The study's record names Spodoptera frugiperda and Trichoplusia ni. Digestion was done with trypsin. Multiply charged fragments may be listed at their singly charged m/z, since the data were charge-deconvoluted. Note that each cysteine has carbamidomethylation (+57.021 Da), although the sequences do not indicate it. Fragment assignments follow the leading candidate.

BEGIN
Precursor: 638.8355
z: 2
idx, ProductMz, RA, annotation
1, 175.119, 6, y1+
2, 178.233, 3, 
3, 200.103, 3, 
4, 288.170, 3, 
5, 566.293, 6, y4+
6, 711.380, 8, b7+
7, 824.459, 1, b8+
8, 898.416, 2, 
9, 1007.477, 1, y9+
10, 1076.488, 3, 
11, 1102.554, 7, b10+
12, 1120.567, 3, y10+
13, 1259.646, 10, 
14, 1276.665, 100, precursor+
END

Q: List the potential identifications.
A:
1. RLAASPDIYDR [confident, 99%]

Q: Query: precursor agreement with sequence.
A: Referenced to the computed m/z of 638.8359, the error is -0.5 ppm.

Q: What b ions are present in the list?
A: b7, b8 and b10.

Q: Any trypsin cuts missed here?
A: 1 left uncut: after R1.

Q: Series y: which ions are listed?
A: y1, y4, y9 and y10.